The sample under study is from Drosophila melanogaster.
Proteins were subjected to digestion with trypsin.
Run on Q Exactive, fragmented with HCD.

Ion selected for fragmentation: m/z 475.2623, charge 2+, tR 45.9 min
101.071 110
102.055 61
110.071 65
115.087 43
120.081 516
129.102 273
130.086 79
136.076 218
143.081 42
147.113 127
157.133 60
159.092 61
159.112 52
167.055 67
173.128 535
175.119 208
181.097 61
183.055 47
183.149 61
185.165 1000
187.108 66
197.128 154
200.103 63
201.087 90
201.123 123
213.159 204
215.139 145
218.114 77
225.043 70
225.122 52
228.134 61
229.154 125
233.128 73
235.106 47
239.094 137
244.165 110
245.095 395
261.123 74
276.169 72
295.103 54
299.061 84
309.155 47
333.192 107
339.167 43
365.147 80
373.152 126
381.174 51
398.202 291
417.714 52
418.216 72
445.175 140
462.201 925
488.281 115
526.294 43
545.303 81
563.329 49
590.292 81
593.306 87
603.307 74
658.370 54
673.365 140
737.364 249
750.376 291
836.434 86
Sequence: IVFKPM[Oxidation]QA - 98%
Modified residues: oxidation on M6 | Calculated mass: 948.5103 Da | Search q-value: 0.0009 | Specificity: one end was not made by the enzyme | Residues whose order the peaks leave open: Q7-A8
Labelled peaks:
mz,ion
101.071,imm Q
120.081,imm F
185.165,a2
200.103,y2-18
201.087,y2-17
213.159,b2
218.114,y2
365.147,y3
373.152,internal PM[Oxidation]Q
398.202,y4-64
445.175,y4-17
462.201,y4
526.294,y5-64
590.292,y5
673.365,y6-64
737.364,y6
836.434,y7